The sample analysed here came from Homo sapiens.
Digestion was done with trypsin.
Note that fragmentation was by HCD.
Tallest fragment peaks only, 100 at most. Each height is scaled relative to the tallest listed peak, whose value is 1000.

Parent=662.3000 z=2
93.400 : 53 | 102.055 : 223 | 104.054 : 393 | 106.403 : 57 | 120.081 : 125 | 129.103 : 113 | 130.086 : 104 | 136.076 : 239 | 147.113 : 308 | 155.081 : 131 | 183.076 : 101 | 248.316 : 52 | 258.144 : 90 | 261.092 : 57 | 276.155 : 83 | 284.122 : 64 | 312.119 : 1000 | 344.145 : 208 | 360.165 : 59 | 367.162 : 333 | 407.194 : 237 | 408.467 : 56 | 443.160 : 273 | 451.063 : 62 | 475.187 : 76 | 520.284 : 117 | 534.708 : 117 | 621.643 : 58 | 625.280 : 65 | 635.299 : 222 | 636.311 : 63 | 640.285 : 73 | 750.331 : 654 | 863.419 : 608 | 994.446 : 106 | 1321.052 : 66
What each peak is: 102.06 [imm E] | 104.05 [imm M] | 129.10 [y1-18] | 130.09 [y1-17] | 147.11 [y1] | 183.08 [b2-17] | 258.14 [y2-18] | 276.16 [y2] | 312.12 [b3-17] | 344.15 [internal-LDD] | 367.16 [y6-17^2] | 407.19 [y3] | 443.16 [b4-17] | 475.19 [internal-MLDD] | 520.28 [y4] | 635.30 [y5] | 750.33 [y6] | 863.42 [y7] | 994.45 [y8]
Putative IDs:
* QAEMLDDLMEK selected as M+1 0.65
* Q(+0.98)AEMLDDLMEK 0.25
The extra dalton could be deamidation or an isotope peak.
Precursor neutral mass: 1322.585 Da (M+1 peak)